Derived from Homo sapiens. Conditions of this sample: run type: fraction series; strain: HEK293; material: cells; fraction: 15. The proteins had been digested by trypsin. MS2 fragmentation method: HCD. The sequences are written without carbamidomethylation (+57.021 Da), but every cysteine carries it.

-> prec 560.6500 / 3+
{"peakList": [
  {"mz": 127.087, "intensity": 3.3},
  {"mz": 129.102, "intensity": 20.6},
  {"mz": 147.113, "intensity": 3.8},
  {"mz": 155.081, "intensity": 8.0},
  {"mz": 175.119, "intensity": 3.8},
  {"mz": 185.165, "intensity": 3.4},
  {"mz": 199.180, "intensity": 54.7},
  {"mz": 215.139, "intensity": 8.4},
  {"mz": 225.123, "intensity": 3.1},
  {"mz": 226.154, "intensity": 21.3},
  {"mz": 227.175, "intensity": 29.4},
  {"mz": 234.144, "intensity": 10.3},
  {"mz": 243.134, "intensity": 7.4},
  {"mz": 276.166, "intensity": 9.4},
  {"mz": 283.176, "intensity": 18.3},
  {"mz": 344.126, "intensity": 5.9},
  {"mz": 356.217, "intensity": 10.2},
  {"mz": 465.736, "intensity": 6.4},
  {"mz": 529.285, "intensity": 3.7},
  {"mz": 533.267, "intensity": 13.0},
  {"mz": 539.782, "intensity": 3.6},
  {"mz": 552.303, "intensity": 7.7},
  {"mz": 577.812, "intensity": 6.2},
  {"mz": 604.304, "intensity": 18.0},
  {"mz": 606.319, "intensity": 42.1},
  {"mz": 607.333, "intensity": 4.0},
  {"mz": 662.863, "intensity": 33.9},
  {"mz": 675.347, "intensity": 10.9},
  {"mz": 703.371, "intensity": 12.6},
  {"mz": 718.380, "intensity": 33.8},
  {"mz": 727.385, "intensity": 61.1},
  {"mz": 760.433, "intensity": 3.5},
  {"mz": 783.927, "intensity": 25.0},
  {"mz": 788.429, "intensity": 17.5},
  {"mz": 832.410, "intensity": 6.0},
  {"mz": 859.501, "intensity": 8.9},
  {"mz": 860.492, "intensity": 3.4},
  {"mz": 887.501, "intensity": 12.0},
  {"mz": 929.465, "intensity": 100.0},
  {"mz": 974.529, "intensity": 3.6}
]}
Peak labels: 175.119 [y1], 276.166 [y2], 533.267 [y4], 604.304 [y5], 703.371 [y6], 832.410 [y7], 929.465 [y8], 529.285 [y9++], 577.812 [y10++], 606.319 [y11++], 662.863 [y12++], 727.385 [y13++], 783.927 [y14++], 227.175 [b2], 356.217 [b3], 718.380 [y13-H2O++], 199.180 [a2], 127.087 [int(GP-CO)], 155.081 [int(GP)], 215.139 [int(LE-CO)], 225.123 [int(LE-H2O)], 226.154 [int(PK)], 243.134 [int(LE)], 283.176 [int(GPK)]
Sequence: LLELGPKPEVAQQ(deam)TR
Confidence in the match: 50%
Other candidates: LLELGPKPEVAQ(deam)QTR - 45%
Localization is not certain.
Source protein: Coatomer subunit alpha (COPA, P53621)